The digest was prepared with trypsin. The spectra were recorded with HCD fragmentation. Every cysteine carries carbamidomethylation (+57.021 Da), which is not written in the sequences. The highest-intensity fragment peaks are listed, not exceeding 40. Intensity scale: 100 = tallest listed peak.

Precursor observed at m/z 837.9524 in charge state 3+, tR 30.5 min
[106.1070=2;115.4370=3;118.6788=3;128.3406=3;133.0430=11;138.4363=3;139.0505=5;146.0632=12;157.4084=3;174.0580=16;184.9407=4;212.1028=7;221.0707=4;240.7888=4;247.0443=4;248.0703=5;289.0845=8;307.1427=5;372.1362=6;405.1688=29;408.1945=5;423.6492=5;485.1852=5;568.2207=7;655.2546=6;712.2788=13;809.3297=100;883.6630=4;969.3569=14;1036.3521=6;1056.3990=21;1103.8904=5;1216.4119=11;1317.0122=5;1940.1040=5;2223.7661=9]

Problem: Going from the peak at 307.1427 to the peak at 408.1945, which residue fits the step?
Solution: For a gap of 101.0518, the match is threonine (T), with residue mass 101.0477.

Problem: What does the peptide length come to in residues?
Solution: The peptide is 22 residues long.

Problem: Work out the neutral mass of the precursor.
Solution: Taking the proton mass 1.00728 off the m/z and then multiplying by 3 gives 2510.835 Da.

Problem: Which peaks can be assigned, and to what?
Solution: 133.0430 -> imm(C(cam)), 146.0632 -> a(1), 174.0580 -> b(1), 212.1028 -> internal PN, 248.0703 -> internal CS, 289.0845 -> b(2), 307.1427 -> y(2), 372.1362 -> internal PNC, 405.1688 -> y(7)^2+, 408.1945 -> y(3), 485.1852 -> y(8)^2+, 568.2207 -> y(4), 655.2546 -> y(5), 712.2788 -> y(6), 809.3297 -> y(7), 969.3569 -> y(8), 1056.3990 -> y(9), 1103.8904 -> y(20)-NH3^2+, 1216.4119 -> y(10), 2223.7661 -> y(20)

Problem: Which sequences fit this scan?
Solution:
1) [+42.0106]-MDPNCSCSTGGSCSCPGSCTCK (0.99)

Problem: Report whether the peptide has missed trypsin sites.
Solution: Zero.

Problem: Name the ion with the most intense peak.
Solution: m/z 809.3297: y(7), the last 7 residues (PGSCTCK), charge 1+.

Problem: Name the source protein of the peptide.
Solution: Metallothionein (MT1E, Q17QH0, Bos taurus), residues 1 to 22.